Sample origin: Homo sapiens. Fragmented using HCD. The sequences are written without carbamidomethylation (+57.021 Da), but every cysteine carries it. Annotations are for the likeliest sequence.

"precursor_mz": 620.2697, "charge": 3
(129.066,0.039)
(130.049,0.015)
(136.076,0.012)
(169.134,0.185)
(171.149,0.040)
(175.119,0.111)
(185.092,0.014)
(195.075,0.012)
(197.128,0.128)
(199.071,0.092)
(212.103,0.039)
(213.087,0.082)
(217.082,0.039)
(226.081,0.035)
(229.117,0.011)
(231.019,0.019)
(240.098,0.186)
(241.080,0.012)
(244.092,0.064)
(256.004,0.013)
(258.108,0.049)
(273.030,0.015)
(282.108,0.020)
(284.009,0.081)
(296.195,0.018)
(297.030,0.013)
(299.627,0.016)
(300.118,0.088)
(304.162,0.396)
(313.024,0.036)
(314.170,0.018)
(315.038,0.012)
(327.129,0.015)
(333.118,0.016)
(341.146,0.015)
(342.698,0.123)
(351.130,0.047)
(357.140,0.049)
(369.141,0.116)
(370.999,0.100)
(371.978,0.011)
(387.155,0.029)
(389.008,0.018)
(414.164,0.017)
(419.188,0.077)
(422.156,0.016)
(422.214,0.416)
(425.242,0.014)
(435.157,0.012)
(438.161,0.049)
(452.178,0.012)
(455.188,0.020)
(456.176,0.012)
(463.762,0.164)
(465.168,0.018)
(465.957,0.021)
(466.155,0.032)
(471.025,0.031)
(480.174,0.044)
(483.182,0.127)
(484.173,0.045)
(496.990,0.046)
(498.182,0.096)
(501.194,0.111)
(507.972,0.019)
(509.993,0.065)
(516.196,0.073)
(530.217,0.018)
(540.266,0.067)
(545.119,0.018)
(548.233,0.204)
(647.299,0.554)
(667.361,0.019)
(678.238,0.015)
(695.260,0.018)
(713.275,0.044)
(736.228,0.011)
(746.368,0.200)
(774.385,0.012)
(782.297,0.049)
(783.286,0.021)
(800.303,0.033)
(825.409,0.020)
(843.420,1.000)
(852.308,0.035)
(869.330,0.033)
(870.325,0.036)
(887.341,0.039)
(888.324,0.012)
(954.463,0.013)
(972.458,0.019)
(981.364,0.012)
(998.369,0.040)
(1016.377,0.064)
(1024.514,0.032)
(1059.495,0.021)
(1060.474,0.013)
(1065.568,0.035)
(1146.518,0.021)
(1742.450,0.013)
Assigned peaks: 169.134 [int(PV-CO)]; 175.119 [y1]; 185.092 [int(PD-CO)]; 197.128 [int(PV)]; 199.071 [int(SE-H2O)]; 212.103 [int(NP)]; 213.087 [int(PD)]; 217.082 [int(SE)]; 226.081 [int(EN-H2O)]; 229.117 [int(VE)]; 240.098 [b2-H2O]; 241.080 [b2-NH3]; 244.092 [int(EN)]; 258.108 [b2]; 282.108 [int(PDS-H2O)]; 296.195 [int(PVV)]; 300.118 [int(PDS)]; 304.162 [y2]; 327.129 [int(NPD)]; 341.146 [int(ENP)]; 369.141 [b3-H2O]; 387.155 [b3]; 414.164 [int(NPDS)]; 419.188 [y3]; 422.214 [y7++]; 425.242 [int(EPVV)]; 456.176 [int(ENPD)]; 483.182 [b4-H2O]; 501.194 [b4]; 516.196 [int(PDSSE)]; 530.217 [y4-H2O]; 540.266 [int(PVVED)]; 548.233 [y4]; 647.299 [y5]; 695.260 [b6-H2O]; 713.275 [b6]; 746.368 [y6]; 782.297 [b7-H2O]; 783.286 [b7-NH3]; 800.303 [b7]; 825.409 [y7-H2O]; 843.420 [y7]; 869.330 [b8-H2O]; 887.341 [b8]; 972.458 [y8]; 998.369 [b9-H2O]; 1016.377 [b9]; 1059.495 [y9]; 1146.518 [y10]
Likeliest peptide: EQENPDSSEPVVEDER (confidence 99%)
Monoisotopic mass: 1857.7864 Da | Precursor mass error: +0.4 ppm | Protein: Aspartyl/asparaginyl beta-hydroxylase (ASPH, Q12797) | Protein positions: 232-247 | Residues the ladder does not order: E1-Q2, P5-D6